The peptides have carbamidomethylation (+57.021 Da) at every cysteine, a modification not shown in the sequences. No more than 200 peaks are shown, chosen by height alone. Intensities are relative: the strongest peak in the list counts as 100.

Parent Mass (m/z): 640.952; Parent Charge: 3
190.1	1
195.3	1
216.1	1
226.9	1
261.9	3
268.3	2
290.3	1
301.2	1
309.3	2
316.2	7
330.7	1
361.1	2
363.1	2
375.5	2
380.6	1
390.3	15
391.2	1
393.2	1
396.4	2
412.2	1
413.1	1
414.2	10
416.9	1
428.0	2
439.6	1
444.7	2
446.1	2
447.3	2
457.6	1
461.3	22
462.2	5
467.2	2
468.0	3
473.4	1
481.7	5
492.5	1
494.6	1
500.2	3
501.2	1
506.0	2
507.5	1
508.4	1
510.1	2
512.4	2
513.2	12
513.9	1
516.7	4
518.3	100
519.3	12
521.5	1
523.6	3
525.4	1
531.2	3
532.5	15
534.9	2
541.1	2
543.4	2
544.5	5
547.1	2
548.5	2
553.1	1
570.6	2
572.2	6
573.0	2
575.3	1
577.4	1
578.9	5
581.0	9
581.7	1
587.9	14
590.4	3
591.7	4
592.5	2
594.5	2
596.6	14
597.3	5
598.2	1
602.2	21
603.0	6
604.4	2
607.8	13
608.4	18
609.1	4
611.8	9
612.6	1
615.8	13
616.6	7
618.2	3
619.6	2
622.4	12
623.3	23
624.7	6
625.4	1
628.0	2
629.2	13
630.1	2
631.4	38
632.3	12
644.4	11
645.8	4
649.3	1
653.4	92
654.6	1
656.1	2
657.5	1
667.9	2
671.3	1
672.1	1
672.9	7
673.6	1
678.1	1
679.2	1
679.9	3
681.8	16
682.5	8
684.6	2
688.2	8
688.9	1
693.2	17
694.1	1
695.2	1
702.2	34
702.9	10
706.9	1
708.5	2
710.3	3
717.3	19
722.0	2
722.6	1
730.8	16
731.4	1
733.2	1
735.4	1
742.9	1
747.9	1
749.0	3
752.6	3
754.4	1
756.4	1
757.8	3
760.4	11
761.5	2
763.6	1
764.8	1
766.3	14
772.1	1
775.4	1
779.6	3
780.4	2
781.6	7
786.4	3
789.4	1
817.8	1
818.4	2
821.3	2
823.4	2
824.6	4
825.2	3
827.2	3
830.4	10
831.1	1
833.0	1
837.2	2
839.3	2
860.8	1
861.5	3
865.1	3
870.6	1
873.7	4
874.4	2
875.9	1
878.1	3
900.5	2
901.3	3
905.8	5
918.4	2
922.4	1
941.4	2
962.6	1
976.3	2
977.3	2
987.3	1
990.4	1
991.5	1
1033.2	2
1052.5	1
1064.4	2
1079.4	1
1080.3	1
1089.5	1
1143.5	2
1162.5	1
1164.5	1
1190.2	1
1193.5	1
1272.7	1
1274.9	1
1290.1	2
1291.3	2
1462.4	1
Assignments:
y3: 390.3
y4: 461.3
y5: 518.3
y6: 631.4
y6^2: 316.2
y7: 760.4
b5: 590.4
b8: 861.5
b9: 976.3
b12^2: 645.8
b13^2: 702.2
b14^2: 730.8
b15^2: 766.3
b16^2: 830.4
b11-H3PO4^2: 532.5
b12-H3PO4^2: 596.6
b13-H3PO4^2: 653.4
b13-H2O^2: 693.2
b14-H3PO4^2: 681.8
b15-H3PO4^2: 717.3
b16-H3PO4^2: 781.6
parent-H3PO4^3: 608.4
y3 isotope: 391.2
y4 isotope: 462.2
y5 isotope: 519.3
y6 isotope: 632.3
y7 isotope: 761.5
Suggested sequence: GLS(ph)DHASLDGQELGAQSR
Est. probability: 0.65
Not ruled out: GLSDHAS(ph)LDGQELGAQSR 0.35
These differ only in where the modification sits.

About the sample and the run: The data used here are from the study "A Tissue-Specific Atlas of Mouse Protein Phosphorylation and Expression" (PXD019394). Species of origin: Mus musculus. Sample conditions: run type: fraction series; material: testis; extract: phosphopeptides, SCX-IMAC enrichment; fraction: 8. Peptides were produced with trypsin as the protease. Mass spectrometer: LTQ Orbitrap. Fragmentation method: CID. Fragment tolerance: 0.5 m/z.